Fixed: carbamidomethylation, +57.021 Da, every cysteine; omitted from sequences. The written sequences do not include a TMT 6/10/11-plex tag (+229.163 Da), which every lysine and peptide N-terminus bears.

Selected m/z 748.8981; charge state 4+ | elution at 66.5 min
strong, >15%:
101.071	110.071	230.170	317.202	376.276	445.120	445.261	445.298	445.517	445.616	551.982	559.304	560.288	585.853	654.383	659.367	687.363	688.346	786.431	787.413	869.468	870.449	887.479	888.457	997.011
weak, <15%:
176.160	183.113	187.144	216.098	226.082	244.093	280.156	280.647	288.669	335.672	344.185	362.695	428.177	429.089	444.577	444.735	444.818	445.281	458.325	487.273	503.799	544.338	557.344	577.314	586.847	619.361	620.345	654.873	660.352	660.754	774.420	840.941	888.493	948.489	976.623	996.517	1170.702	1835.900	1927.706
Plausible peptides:
* SQNQVTIPSQDQ[Deamidated]EHGHKENK [medium]
* SQNQVTIPSQ[Deamidated]DQEHGHKENK [very low]
Organism: Homo sapiens
Identified fragments (top candidate):
| m/z | ion |
|---|---|
| 376.276 | y1+ +K |
| 619.361 | y3+ +EN |
| 976.623 | y4+ +K |
| 557.344 | y5++ +H |
| 1170.702 | y6+ +G |
| 585.853 | y6++ |
| 654.383 | y7++ +H |
| 840.941 | y10++ +DQ[Deamidated]E |
| 948.489 | y12++ +SQ |
| 997.011 | y13++ +P |
| 317.202 | b1+ +S |
| 445.261 | b2+ +Q |
| 559.304 | b3+ +N |
| 687.363 | b4+ +Q |
| 786.431 | b5+ +V |
| 887.479 | b6+ +T |
| 774.420 | y9-H2O++ |
| 869.468 | b6-H2O+ |
| 870.449 | b6-NH3+ |
| 659.367 | a4+ |
| 428.177 | int(PSQD) |
| 101.071 | Q immonium |
| 110.071 | H immonium |
| 230.170 | cleaved tag |

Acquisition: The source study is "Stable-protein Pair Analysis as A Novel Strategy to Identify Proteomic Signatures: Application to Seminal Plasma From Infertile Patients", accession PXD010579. The sample was sourced from Homo sapiens. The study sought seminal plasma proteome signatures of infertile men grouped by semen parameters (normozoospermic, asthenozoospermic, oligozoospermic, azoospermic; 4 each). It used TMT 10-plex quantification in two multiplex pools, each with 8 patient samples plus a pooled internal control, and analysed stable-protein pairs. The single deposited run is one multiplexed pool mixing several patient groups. Proteolysis: trypsin. Run on LTQ Orbitrap Velos, fragmented with HCD.